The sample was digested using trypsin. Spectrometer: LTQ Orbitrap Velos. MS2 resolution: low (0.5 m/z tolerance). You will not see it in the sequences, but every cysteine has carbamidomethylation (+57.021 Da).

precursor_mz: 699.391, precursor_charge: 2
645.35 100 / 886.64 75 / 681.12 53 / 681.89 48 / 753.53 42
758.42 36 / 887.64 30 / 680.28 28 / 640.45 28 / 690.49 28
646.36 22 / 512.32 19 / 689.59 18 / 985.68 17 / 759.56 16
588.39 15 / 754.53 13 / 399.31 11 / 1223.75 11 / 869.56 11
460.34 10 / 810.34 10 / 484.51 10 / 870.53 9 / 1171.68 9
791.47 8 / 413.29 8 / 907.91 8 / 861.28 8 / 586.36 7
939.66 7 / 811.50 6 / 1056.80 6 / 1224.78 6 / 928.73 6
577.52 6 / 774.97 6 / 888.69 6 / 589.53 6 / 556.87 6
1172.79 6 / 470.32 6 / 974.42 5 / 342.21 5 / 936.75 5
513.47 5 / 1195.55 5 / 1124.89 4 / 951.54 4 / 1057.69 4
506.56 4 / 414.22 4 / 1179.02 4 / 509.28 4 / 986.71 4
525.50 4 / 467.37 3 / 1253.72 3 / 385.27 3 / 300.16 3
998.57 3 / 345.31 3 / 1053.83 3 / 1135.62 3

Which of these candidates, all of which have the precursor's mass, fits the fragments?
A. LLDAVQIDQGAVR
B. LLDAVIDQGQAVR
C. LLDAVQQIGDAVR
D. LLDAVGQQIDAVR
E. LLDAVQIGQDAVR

Choice E (LLDAVQIGQDAVR).

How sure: almost certain, 99%
Fragment matches: 342.21 (b3+), 345.31 (y3+), 385.27 (a4+), 413.29 (b4+), 460.34 (y4+), 484.51 (y9-H2O++ or a5+), 512.32 (b5+), 513.47 (b5+ 13C), 586.36 (y11++), 588.39 (y5+), 589.53 (y5+ 13C), 640.45 (b6+), 645.35 (y6+), 646.36 (y6+ 13C), 690.49 (parent-H2O++), 753.53 (b7+), 754.53 (b7+ 13C), 758.42 (y7+), 759.56 (y7+ 13C), 869.56 (y8-NH3+), 886.64 (y8+), 887.64 (y8+ 13C), 985.68 (y9+), 986.71 (y9+ 13C), 1056.80 (y10+), 1057.69 (y10+ 13C), 1171.68 (y11+), 1172.79 (y11+ 13C), 1223.75 (b12+), 1224.78 (b12+ 13C)